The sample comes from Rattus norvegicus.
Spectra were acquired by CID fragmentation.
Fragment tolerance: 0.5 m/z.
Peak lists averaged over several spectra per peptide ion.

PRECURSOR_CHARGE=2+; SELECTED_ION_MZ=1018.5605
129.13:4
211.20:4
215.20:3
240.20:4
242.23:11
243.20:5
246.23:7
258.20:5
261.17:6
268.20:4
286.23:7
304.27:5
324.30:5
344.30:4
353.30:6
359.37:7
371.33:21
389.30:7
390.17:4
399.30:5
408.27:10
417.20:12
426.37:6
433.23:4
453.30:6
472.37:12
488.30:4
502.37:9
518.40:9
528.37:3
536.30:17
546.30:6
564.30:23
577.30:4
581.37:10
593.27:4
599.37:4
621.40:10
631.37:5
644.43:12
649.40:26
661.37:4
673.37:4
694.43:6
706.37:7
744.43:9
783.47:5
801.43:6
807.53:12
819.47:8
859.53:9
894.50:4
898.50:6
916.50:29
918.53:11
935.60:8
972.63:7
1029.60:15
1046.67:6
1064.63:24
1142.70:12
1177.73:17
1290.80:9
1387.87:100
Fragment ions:
y1-H2O+	129.13
b2+	242.23
y2+	246.23
b3-H2O+	353.30
y3+	359.37
b3+	371.33
y4+	472.37
b4+	502.37
a5+	621.40
b5-H2O+	631.37
y6+	644.43
b5+	649.40
y12++	694.43
y7+	807.53
b7+	859.53
y8-NH3+	918.53
y8+	935.60
b8+	972.63
y9-H2O+	1046.67
y9+	1064.63
y10+	1177.73
y11+	1290.80
y12+	1387.87
Call: LKEMFPIIEQYGDILVK (0.99)
Mods: none
Monoisotopic mass: 2035.1064 Da
Matched intensity: 53%
Bond coverage: 13 of 16
Order not fixed by the main ion series: L1-K2, G12-D13, V16-K17